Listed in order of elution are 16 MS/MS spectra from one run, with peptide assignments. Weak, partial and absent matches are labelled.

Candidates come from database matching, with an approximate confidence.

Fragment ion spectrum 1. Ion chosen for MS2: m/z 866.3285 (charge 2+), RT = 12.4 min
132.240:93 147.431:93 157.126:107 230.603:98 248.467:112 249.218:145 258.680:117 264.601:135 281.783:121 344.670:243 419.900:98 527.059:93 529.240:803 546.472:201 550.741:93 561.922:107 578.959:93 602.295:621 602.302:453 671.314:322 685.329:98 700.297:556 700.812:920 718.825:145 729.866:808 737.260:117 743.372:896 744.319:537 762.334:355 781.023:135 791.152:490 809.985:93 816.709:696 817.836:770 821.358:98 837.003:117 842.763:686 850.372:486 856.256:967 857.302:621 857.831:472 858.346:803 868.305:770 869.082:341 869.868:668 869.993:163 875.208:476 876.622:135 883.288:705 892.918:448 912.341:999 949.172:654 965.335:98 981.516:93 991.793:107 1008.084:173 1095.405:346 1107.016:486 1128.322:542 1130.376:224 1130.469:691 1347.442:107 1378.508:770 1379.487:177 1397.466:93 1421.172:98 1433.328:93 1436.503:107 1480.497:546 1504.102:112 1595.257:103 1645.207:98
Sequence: SHETGQY(+79.97)SC(+57.02)PTC(+57.02)PK
How sure: 0.90
Also possible: none
Annotation:
* 602.295 = y5
* 762.334 = y6
* 1378.508 = y11
* 883.288 = b7
* 1130.376 = b9
* 744.319 = y6-H2O
* 857.831 = precursor-NH3++

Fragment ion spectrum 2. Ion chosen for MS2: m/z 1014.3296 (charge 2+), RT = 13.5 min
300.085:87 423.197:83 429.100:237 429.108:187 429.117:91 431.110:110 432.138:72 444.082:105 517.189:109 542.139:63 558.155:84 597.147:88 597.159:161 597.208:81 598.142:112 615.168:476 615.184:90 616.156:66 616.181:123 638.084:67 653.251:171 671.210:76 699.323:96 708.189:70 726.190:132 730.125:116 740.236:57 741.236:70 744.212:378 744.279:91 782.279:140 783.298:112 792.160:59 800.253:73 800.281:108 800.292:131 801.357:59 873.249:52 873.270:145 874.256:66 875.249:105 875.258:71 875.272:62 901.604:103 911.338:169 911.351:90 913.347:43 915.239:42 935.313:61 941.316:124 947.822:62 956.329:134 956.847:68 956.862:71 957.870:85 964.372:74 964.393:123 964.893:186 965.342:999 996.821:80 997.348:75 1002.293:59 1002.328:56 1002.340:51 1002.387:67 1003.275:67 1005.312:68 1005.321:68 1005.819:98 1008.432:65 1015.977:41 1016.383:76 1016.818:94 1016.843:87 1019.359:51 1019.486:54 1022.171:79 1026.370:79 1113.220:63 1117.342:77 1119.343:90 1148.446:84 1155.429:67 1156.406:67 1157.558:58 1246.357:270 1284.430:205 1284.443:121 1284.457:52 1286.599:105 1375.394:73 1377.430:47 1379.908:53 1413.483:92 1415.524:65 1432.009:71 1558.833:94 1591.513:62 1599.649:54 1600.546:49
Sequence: NNT(+79.97)AAETEDDES(+79.97)DGEDR
How sure: 0.30
Also possible: NNTAAET(+79.97)EDDES(+79.97)DGEDR 0.25
Annotation under the best match:
* 1002.293 = y8
* 1117.342 = y9
* 1246.357 = y10
* 782.279 = b7
* 740.236 = y6-H2O
* 1019.359 = y9-H3PO4
* 615.184 = y10-NH3++
* 1600.546 = y14-H2O
* 965.342 = precursor-H3PO4++
* 1005.321 = precursor-H2O++
* 1005.819 = precursor-NH3++

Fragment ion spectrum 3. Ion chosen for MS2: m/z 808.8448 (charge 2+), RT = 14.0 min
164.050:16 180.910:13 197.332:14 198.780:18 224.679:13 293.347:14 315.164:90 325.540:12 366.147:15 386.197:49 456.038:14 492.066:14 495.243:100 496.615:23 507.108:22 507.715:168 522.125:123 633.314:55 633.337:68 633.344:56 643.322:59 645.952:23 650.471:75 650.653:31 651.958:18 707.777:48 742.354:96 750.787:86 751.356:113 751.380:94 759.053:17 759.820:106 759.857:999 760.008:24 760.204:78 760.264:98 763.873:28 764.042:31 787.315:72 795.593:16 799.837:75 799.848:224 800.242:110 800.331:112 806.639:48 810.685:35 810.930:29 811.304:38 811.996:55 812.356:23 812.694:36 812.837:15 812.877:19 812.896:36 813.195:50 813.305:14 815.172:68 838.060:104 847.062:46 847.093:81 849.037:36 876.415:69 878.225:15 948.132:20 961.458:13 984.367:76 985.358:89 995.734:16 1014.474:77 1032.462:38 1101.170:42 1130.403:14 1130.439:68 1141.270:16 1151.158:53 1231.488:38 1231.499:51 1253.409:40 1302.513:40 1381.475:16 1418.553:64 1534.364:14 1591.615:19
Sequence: KADATSS(+79.97)QDSELER
How sure: 0.60
Also possible: KADATS(+79.97)SQDSELER 0.30
Annotation under the best match:
* 633.314 = y5
* 876.415 = y7
* 1130.439 = y9
* 1231.488 = y10
* 1302.513 = y11
* 315.164 = b3
* 386.197 = b4
* 984.367 = b9
* 1032.462 = y9-H3PO4
* 759.857 = precursor-H3PO4++
* 799.837 = precursor-H2O++
* 800.331 = precursor-NH3++

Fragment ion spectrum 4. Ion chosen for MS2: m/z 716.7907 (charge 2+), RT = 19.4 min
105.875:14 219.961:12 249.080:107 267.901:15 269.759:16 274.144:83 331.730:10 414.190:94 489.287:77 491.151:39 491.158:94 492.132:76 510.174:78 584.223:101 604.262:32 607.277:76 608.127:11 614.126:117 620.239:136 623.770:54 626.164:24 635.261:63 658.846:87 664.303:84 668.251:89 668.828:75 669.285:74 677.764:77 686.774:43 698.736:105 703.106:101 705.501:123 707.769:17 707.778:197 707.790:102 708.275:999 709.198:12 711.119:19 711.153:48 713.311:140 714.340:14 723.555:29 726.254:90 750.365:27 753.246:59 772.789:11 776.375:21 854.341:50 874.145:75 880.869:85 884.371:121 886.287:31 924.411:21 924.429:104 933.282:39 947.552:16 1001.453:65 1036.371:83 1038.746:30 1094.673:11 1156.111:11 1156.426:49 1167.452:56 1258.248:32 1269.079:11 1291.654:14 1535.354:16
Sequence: QHY(+79.97)PYGGPYDR
How sure: 0.95
Also possible: none
Annotation:
* 607.277 = y5
* 664.303 = y6
* 414.190 = y7++
* 924.429 = y8
* 1167.452 = y9
* 584.223 = y9++
* 491.151 = b3-H2O
* 492.132 = b3-NH3
* 707.778 = precursor-H2O++
* 708.275 = precursor-NH3++

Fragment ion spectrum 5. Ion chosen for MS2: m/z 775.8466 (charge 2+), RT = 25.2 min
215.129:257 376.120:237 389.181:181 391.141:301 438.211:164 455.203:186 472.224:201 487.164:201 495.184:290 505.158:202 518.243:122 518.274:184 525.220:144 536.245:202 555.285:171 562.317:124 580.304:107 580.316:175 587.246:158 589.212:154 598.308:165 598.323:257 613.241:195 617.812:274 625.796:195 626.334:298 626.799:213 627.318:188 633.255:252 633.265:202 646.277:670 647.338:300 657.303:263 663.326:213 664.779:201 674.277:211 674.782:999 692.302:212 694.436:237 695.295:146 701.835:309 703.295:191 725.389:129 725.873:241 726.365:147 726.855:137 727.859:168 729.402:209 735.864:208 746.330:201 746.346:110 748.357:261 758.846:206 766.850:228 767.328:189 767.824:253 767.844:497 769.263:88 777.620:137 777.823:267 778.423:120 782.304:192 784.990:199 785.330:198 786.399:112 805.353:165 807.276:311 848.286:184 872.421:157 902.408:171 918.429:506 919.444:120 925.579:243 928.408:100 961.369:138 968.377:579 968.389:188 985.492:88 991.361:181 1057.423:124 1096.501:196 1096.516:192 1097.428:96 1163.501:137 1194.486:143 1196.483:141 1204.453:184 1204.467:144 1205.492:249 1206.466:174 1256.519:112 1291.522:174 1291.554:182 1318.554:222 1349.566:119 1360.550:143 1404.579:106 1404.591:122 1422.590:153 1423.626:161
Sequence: KMEEDIY(+79.97)TNLSK
How sure: 0.99
Also possible: none
Annotation:
* 562.317 = y5
* 805.353 = y6
* 918.429 = y7
* 1291.554 = y10
* 646.277 = y10++
* 1422.590 = y11
* 389.181 = b3
* 633.255 = b5
* 746.346 = b6
* 495.184 = b7++
* 1204.453 = b9
* 1404.579 = b11
* 703.295 = y11-NH3++
* 726.855 = precursor-H3PO4++
* 766.850 = precursor-H2O++
* 767.328 = precursor-NH3++
* 767.824 = precursor-NH3++ M+1

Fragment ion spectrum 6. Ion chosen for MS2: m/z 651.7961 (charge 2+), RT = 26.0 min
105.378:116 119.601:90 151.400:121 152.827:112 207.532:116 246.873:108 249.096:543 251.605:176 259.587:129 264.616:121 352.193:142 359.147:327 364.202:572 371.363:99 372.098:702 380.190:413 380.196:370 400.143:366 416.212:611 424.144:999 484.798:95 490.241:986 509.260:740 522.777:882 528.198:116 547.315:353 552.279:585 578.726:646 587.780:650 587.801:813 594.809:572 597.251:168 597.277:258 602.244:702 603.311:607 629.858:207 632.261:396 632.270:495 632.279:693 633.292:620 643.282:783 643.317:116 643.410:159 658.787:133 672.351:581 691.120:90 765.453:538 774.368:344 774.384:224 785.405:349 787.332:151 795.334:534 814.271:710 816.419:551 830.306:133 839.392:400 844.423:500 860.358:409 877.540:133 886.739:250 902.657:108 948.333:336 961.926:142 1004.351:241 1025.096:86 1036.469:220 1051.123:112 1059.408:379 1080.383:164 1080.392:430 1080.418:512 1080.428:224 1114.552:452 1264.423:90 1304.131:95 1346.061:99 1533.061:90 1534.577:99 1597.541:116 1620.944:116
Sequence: EHLQYLY(+79.97)EK
How sure: 0.90
Also possible: none
Annotation:
* 632.270 = y4
* 795.334 = y5
* 1036.469 = y7
* 380.190 = b3
* 249.096 = b2-H2O
* 490.241 = b4-H2O
* 352.193 = a3
* 643.282 = precursor-NH3++

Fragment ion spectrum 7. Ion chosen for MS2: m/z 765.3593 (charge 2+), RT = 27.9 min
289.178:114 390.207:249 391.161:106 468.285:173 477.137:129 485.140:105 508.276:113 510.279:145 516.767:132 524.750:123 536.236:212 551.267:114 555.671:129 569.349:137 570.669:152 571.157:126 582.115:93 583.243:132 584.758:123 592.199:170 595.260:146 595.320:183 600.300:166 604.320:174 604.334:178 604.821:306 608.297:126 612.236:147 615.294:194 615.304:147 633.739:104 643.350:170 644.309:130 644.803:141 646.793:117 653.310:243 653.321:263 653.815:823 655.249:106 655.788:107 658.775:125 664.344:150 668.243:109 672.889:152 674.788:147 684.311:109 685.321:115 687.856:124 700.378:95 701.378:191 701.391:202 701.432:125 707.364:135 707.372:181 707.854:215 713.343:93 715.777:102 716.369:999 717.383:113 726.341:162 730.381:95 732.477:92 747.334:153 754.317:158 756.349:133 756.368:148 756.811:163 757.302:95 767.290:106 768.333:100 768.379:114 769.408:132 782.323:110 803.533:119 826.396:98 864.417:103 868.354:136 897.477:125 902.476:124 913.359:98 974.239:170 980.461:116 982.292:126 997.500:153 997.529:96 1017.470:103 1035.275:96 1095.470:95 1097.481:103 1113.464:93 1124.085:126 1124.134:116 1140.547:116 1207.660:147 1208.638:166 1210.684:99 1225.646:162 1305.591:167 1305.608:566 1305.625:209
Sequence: SHPLDLS(+79.97)PNVQSR
How sure: 0.99
Also possible: none
Annotation:
* 390.207 = y3
* 700.378 = y6
* 980.461 = y8
* 1095.470 = y9
* 1305.625 = y11
* 653.310 = y11++
* 769.408 = y7-H3PO4
* 997.500 = y9-H3PO4
* 1207.660 = y11-H3PO4
* 604.320 = y11-H3PO4++
* 644.309 = y11-H2O++
* 644.803 = y11-NH3++
* 713.343 = y12-NH3++
* 716.369 = precursor-H3PO4++
* 756.349 = precursor-H2O++

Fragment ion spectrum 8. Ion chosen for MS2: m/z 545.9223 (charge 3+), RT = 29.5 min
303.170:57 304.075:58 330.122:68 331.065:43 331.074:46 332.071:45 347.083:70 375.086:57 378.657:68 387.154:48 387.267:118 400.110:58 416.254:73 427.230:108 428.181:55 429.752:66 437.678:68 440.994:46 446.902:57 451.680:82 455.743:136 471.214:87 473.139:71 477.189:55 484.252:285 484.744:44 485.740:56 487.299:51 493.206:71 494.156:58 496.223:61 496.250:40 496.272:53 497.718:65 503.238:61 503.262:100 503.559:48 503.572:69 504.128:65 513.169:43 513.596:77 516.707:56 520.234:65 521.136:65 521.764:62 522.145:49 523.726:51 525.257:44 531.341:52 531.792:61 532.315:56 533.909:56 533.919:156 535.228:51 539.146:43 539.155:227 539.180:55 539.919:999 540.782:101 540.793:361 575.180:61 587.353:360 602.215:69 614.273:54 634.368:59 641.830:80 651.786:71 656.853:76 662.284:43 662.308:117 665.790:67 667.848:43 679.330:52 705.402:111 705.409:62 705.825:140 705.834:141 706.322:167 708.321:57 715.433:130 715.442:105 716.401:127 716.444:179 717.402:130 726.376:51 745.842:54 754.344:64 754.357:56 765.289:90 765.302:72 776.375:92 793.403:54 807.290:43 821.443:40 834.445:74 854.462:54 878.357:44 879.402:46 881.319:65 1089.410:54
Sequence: QPSY(+79.97)IGGHEGLELR
How sure: 0.98
Also possible: none
Annotation:
* 587.353 = y5
* 716.401 = y6
* 427.230 = y7++
* 455.743 = y8++
* 484.252 = y9++
* 540.793 = y10++
* 662.308 = y11++
* 705.825 = y12++
* 754.357 = y13++
* 503.238 = y13+++
* 531.792 = y10-H2O++
* 745.842 = y13-NH3++
* 539.155 = b4-NH3
* 765.302 = b7-H2O
* 451.680 = b8-H2O++
* 1089.410 = b10-NH3
* 539.919 = precursor-H2O+++
* 503.572 = y13+++ M+1
* 706.322 = y12++ M+1

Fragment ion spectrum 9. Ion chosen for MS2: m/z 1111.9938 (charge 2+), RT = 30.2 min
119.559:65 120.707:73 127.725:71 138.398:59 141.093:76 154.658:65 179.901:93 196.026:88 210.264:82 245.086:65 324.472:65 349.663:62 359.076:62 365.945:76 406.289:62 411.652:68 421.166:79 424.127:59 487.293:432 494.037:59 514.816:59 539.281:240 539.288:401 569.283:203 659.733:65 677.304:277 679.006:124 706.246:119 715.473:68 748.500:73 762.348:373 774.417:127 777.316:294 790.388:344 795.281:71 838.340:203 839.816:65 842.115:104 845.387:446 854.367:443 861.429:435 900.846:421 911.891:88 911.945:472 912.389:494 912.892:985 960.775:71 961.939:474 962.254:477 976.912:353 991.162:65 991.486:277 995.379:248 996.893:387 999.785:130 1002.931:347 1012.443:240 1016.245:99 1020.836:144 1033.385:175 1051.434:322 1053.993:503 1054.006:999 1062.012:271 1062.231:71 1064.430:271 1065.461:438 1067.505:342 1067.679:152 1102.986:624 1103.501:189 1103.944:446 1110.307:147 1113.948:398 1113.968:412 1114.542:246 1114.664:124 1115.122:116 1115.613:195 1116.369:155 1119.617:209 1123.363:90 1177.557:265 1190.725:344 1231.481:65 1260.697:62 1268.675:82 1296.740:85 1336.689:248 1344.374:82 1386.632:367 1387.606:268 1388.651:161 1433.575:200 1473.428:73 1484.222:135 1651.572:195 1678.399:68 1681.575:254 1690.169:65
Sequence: SLAEPATS(+79.97)PGGNAEALATEGGDK
How sure: 0.75
Also possible: S(+79.97)LAEPATSPGGNAEALATEGGDK 0.10
Annotation under the best match:
* 677.304 = y7
* 790.388 = y8
* 861.429 = y9
* 1386.632 = y15
* 777.316 = y16++
* 911.891 = y19++
* 569.283 = b6
* 1433.575 = b15
* 854.367 = y18-H2O++
* 1002.931 = y21-H2O++
* 1102.986 = precursor-H2O++

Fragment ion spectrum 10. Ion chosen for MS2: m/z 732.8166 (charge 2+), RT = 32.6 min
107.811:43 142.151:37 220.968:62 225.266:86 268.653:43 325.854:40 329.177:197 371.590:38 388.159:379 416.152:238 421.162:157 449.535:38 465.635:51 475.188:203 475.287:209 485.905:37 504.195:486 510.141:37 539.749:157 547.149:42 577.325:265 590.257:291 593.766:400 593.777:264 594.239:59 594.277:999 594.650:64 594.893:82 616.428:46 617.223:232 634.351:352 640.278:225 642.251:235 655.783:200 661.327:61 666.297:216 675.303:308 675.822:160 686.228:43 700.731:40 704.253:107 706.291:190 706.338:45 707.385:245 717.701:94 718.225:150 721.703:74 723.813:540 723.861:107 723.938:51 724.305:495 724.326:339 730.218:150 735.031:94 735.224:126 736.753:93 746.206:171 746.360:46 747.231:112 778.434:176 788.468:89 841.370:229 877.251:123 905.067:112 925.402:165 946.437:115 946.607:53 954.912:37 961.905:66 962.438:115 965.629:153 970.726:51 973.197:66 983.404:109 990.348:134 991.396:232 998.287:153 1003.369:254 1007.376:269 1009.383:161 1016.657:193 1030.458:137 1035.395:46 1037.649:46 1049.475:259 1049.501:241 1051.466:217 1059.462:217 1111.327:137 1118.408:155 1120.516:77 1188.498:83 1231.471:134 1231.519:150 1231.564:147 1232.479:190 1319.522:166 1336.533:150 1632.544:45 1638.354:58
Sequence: DYHSY(+79.97)MLQISK
How sure: 0.99
Also possible: none
Annotation:
* 475.287 = y4
* 962.438 = y7
* 1049.475 = y8
* 593.766 = y9++
* 675.303 = y10++
* 416.152 = b3
* 746.206 = b5
* 877.251 = b6
* 990.348 = b7
* 1118.408 = b8
* 1231.471 = b9
* 666.297 = y10-H2O++
* 388.159 = a3
* 718.225 = a5
* 723.813 = precursor-H2O++
* 724.305 = precursor-NH3++
* 1232.479 = b9 M+1

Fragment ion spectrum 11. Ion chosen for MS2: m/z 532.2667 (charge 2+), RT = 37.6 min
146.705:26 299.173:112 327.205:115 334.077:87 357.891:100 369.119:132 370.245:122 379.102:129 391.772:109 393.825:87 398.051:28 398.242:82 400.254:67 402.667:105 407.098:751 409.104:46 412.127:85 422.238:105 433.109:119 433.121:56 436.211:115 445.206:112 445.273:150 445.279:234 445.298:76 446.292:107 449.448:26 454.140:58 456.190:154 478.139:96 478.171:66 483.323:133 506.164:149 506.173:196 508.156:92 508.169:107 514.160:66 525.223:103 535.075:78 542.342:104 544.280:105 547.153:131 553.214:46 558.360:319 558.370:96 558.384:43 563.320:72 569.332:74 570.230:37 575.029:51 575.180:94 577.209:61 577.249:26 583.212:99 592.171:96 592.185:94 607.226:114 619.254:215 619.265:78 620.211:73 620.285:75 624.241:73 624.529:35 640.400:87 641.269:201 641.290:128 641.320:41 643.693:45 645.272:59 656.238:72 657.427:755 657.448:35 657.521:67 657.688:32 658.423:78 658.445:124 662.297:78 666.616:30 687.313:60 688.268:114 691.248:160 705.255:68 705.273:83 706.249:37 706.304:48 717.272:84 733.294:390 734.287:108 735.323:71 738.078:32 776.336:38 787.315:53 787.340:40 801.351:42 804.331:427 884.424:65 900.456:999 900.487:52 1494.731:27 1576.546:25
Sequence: YY(+79.97)VLNALK
How sure: 0.75
Also possible: Y(+79.97)YVLNALK 0.20
Annotation under the best match:
* 445.279 = y4
* 558.360 = y5
* 657.427 = y6
* 900.456 = y7
* 407.098 = b2
* 506.164 = b3
* 619.254 = b4
* 733.294 = b5
* 804.331 = b6
* 640.400 = y6-NH3
* 379.102 = a2
* 478.171 = a3
* 776.336 = a6
* 299.173 = int LNA
* 327.205 = int VLN
* 398.242 = int VLNA
* 456.190 = int Y(+79.97)VL
* 570.230 = int Y(+79.97)VLN

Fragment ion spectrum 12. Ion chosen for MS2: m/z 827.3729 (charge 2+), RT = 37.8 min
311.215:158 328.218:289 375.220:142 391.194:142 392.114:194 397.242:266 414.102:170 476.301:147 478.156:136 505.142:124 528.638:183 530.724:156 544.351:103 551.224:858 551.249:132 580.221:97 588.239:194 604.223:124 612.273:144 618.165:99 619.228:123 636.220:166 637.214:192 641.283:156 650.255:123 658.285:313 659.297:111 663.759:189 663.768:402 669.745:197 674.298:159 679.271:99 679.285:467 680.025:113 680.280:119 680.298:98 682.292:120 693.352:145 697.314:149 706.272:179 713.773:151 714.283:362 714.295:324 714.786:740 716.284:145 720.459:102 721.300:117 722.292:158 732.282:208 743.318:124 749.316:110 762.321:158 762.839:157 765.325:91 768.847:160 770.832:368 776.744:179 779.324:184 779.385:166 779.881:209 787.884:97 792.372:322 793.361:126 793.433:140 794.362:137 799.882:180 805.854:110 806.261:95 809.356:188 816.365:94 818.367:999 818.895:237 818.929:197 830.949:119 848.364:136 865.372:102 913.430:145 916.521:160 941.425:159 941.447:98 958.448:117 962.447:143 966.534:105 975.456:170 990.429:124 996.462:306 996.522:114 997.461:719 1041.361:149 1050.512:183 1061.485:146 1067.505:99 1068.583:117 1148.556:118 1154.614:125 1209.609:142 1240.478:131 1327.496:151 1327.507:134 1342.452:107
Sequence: LLTSY(+79.97)GFIQC(+57.02)SER
How sure: 0.95
Also possible: none
Annotation:
* 391.194 = y3
* 551.224 = y4
* 679.285 = y5
* 792.372 = y6
* 996.462 = y8
* 663.759 = y10++
* 714.283 = y11++
* 770.832 = y12++
* 328.218 = b3
* 658.285 = b5
* 975.456 = b8
* 762.321 = y12-NH3++
* 397.242 = b4-H2O
* 818.367 = precursor-H2O++

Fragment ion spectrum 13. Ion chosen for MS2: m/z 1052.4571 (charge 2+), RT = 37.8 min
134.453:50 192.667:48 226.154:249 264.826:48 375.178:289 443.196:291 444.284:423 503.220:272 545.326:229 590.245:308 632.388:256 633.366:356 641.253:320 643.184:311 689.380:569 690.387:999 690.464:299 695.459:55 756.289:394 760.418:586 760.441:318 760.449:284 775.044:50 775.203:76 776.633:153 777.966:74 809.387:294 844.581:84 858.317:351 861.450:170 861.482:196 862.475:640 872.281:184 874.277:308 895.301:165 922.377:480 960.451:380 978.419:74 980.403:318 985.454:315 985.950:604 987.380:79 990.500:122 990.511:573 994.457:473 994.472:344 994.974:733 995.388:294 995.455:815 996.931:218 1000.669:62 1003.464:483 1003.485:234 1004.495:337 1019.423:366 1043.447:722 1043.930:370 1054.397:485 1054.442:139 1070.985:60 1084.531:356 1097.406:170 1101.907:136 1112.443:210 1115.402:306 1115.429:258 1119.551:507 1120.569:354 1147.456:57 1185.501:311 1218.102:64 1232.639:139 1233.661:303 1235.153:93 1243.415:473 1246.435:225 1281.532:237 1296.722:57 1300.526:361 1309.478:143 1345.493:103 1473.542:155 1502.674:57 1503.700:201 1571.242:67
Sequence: EELMS(+79.97)SDLEETAGSTSIPK
How sure: 0.70
Also possible: EELMSS(+79.97)DLEETAGSTSIPK 0.25
Annotation under the best match:
* 444.284 = y4
* 545.326 = y5
* 689.380 = y7
* 760.418 = y8
* 861.482 = y9
* 990.511 = y10
* 1119.551 = y11
* 1232.639 = y12
* 503.220 = b4
* 872.281 = b7
* 226.154 = y2-H2O
* 1503.700 = y15-H3PO4
* 1003.464 = precursor-H3PO4++
* 1043.447 = precursor-H2O++
* 1043.930 = precursor-NH3++

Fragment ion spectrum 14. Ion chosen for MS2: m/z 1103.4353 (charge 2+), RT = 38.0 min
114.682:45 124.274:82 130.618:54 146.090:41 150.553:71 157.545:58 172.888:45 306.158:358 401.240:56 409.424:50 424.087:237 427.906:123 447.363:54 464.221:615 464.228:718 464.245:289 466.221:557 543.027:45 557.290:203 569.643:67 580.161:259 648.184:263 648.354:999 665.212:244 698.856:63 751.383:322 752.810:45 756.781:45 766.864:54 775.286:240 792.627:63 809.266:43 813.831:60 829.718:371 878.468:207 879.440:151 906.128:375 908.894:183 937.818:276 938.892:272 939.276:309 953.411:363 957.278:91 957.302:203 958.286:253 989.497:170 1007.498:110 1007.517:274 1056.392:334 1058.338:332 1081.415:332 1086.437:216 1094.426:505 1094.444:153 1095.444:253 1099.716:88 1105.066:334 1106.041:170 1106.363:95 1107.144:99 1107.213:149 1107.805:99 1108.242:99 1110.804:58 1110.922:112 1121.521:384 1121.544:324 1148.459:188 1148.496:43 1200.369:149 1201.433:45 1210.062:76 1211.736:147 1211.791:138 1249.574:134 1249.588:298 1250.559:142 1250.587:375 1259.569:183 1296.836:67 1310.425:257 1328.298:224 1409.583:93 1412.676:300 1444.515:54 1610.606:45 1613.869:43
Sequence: GY(+79.97)GFC(+57.02)EYQDQETALSAMR
How sure: 0.55
Also possible: GYGFC(+57.02)EY(+79.97)QDQETALSAMR 0.35
Annotation under the best match:
* 306.158 = y2
* 464.228 = y4
* 648.354 = y6
* 1121.521 = y10
* 1249.588 = y11
* 953.411 = y16++
* 957.278 = b7
* 1200.369 = b9
* 939.276 = b7-H2O
* 1310.425 = b10-H2O
* 1094.426 = precursor-H2O++
* 1250.587 = y11 M+1

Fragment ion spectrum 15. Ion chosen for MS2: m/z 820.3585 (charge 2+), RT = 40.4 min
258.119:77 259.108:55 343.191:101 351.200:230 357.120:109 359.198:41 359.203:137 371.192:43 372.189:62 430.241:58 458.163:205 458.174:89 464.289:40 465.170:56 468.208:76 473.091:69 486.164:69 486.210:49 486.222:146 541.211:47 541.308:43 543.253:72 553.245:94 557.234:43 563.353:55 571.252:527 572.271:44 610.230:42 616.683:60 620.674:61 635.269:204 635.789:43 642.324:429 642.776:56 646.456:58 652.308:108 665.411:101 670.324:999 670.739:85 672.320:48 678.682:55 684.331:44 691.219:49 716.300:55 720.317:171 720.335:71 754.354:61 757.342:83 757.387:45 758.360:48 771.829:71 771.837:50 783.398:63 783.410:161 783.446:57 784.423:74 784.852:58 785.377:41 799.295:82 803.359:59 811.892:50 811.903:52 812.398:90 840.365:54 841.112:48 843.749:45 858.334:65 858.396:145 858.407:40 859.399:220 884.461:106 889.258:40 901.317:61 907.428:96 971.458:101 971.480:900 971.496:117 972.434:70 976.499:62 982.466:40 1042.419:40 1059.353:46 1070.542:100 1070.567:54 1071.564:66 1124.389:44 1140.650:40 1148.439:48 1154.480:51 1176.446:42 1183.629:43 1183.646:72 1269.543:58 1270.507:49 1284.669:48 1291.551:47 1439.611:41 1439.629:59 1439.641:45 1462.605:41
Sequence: AEGLDC(+57.02)SY(+79.97)TVLFGK
How sure: 0.85
Also possible: none
Annotation:
* 351.200 = y3
* 464.289 = y4
* 563.353 = y5
* 907.428 = y7
* 1154.480 = y9
* 1269.543 = y10
* 635.269 = y10++
* 1439.629 = y12
* 720.317 = y12++
* 784.852 = y13++
* 371.192 = b4
* 486.222 = b5
* 1176.446 = b10
* 468.208 = b5-H2O
* 1059.353 = b9-H2O
* 1148.439 = a10

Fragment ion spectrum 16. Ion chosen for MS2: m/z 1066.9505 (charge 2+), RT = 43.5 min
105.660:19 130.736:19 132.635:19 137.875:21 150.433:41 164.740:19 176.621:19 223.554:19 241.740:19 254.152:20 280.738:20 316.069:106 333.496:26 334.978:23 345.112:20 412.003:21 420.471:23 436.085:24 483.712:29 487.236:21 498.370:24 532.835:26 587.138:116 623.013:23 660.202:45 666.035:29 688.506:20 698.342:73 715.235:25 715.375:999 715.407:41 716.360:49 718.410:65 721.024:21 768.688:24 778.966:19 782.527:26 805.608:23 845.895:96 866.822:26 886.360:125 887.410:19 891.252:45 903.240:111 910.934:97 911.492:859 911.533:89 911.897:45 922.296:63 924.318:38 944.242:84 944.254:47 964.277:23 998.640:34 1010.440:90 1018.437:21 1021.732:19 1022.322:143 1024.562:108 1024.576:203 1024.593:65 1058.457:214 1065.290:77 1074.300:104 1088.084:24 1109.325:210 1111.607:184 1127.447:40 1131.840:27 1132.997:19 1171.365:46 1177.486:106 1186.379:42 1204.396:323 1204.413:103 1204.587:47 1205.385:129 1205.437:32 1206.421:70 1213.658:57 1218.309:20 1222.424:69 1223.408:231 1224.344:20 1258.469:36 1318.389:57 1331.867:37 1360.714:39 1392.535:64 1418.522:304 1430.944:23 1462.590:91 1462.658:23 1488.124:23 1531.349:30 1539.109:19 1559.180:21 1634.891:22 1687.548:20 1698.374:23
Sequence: Y(+79.97)AEY(+79.97)SFTSLPVPESNLR
How sure: 0.65
Also possible: YAEY(+79.97)S(+79.97)FTSLPVPESNLR 0.10; Y(+79.97)AEYS(+79.97)FTSLPVPESNLR 0.10
Annotation under the best match:
* 715.375 = y6
* 911.492 = y8
* 1024.576 = y9
* 1111.607 = y10
* 1109.325 = b8
* 1418.522 = b11
* 698.342 = y6-NH3
* 903.240 = b6-H2O
* 1204.396 = b9-H2O

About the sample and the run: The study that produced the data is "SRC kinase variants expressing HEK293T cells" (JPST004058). This one is from Homo sapiens. Sample conditions: strain: HEK293T; material: cell lysate; extract: TiO2 phosphopeptide enrichment. The peptides result from digestion with trypsin.